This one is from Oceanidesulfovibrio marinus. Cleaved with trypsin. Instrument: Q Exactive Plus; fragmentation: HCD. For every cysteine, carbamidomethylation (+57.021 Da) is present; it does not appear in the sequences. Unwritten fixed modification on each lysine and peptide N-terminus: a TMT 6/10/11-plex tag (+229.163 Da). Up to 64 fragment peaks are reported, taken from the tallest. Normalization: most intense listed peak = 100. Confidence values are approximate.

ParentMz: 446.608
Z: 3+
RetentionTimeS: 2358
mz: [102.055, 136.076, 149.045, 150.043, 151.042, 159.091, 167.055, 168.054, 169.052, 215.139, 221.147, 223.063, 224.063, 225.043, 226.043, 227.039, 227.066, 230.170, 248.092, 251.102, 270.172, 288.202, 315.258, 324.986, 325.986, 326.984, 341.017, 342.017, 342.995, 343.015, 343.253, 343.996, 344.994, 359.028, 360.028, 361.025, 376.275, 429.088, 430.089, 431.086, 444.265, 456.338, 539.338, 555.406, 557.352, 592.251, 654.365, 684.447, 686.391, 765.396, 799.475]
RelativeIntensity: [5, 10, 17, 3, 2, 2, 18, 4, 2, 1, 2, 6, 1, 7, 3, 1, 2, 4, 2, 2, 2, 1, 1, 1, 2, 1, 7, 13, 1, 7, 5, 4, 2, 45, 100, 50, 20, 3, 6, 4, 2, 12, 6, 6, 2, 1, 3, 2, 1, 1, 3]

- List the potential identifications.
  LLVEDYK (0.99)

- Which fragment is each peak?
  y1 376.275; y2 539.338; y2^2 270.172; y3 654.365; b1 343.253; b2 456.338; b3 555.406; b4 684.447; b5 799.475; y4-H2O 765.396; a1 315.258; immonium E 102.055; immonium Y 136.076; intact tag 230.170